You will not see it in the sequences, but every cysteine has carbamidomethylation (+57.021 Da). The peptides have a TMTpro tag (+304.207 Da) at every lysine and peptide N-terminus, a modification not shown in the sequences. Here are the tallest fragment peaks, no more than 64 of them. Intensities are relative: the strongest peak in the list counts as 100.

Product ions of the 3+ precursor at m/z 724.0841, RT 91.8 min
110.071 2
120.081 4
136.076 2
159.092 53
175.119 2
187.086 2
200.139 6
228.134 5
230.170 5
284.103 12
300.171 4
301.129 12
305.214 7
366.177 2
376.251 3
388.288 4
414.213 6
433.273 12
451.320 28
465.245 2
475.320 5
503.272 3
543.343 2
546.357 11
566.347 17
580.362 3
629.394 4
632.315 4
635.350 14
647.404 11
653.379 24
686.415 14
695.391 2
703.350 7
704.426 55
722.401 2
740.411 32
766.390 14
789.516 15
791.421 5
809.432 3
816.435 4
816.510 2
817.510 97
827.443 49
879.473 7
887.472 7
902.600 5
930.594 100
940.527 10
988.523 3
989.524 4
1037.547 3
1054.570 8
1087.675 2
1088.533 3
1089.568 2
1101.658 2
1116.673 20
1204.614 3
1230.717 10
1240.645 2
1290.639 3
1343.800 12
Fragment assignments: 451.320 [y1 +K]; 566.347 [y2 +D]; 653.379 [y3 +S]; 740.411 [y4 +S]; 827.443 [y5 +S]; 940.527 [y6 +L]; 1054.570 [y7 +N]; 1240.645 [y8 +W]; 433.273 [b1 +Q]; 546.357 [b2 +I]; 647.404 [b3 +T]; 704.426 [b4 +G]; 817.510 [b5 +L]; 930.594 [b6 +L]; 1116.673 [b7 +W]; 1230.717 [b8 +N]; 1343.800 [b9 +L]; 722.401 [y4-18]; 809.432 [y5-18]; 1037.547 [y7-17]; 629.394 [b3-18]; 686.415 [b4-18]; 789.516 [a5]; 902.600 [a6]; 200.139 [int(NL-28)]; 228.134 [int(NL)]; 300.171 [int(LW)]; 301.129 [int(WN)]; 414.213 [int(LWN)]; 159.092 [imm(W)]; 305.214 [tag ion]
Top hit: QITGLLWNLSSSDK 99%
Formula: C85[13C]14H162N20[15N]4O29; Bonds covered: 13 of 13; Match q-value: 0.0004; Observed mass: 2169.230 Da

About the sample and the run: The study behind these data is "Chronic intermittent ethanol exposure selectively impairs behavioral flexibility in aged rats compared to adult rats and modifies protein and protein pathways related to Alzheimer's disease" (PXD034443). The biological material was derived from Rattus norvegicus. Recorded for this sample: material: hippocampus; time: young adult (8 weeks old at start); tmt mix: ethanol gavage and water gavage rats; fraction: 20. Protease: trypsin. Source instrument: Q Exactive HF.